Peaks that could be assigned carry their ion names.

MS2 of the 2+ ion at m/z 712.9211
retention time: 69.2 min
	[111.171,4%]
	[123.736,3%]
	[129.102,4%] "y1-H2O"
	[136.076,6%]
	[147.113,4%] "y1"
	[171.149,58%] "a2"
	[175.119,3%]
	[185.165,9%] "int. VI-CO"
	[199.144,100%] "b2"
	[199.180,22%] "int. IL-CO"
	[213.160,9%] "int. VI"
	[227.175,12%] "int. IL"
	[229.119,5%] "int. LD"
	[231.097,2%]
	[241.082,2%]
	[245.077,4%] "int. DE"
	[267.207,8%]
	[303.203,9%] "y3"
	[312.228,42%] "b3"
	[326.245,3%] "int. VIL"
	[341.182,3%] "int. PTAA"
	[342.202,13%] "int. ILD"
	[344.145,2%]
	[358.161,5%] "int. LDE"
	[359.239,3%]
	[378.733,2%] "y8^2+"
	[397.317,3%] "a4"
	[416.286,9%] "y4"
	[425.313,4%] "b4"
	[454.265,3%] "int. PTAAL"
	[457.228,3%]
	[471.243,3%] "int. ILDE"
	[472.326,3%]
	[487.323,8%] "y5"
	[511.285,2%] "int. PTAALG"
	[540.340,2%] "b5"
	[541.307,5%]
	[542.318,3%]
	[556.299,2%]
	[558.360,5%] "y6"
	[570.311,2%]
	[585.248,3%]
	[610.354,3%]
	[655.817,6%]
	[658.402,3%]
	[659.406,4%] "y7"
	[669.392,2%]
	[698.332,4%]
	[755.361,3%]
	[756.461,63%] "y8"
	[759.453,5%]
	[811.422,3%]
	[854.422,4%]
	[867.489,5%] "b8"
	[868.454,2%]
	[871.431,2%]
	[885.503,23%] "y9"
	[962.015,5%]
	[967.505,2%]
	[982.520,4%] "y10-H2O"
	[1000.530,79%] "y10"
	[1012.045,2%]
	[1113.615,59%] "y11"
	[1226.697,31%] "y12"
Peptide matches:
* VVILDEPTAALGVK [secure, 99%]
Modifications: none
Chemical formula: C65H113N15O20
Calculated monoisotopic mass: 1423.8286 Da
Mass error: -0.7 ppm
Share of listed intensity explained: 86%
Bond coverage: 11 of 13
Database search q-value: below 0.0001
Observed mass: 1423.828 Da
Stretches of unproven order: G12-V13

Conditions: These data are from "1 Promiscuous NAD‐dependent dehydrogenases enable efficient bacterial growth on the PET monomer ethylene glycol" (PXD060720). Sample species: Paracoccus denitrificans SD1. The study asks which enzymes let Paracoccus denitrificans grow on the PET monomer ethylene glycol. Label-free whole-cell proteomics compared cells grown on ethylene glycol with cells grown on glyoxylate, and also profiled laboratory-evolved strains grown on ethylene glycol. Recorded for this sample: material: cells. Protease used: trypsin. Setup: Orbitrap Exploris 480, HCD.